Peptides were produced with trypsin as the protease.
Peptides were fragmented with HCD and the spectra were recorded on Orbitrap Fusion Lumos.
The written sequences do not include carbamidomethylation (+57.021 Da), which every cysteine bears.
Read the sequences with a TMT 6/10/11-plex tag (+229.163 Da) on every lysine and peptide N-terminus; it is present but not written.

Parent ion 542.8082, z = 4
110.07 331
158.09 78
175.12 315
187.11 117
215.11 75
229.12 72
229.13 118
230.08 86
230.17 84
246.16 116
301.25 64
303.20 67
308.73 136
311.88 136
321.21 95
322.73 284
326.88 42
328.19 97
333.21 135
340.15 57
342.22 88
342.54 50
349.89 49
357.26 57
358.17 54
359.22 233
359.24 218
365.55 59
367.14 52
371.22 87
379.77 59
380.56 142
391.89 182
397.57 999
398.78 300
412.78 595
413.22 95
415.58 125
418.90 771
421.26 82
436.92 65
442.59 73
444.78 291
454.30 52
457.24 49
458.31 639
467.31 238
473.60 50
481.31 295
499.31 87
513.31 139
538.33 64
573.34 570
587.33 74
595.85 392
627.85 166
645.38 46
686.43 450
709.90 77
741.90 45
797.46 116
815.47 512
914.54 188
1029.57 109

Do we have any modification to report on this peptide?
Yes: oxidation on M4.

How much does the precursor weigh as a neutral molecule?
Computed: 2167.204 Da. Method: (m/z − 1.00728) × 4.

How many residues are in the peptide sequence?
Residue count: 15.

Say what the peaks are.
y1 175.12
y2 246.16
y3 359.24
y4 458.31
y5 573.34
y6 686.43
y7 815.47
y8 914.54
y9 1029.57
b2++ 322.73
b4++ 444.78
b5++ 513.31
b5+++ 342.54
b6+++ 380.56
b7++ 627.85
b7+++ 418.90
b9++ 741.90
y1-NH3 158.09
y2-NH3 229.13
y3-NH3 342.22
y7-H2O 797.46
int. DV-CO 187.11
int. DV 215.11
int. VE 229.12
int. ND 230.08
int. LDV 328.19
int. ELD-H2O 340.15
int. ELD 358.17
int. HND 367.14
int. DVEL 457.24
Imm-H 110.07
tag ion 230.17

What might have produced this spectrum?
GKPM[+15.9949]HNDVELDVLAR
Certainty: 99%
Runners-up: none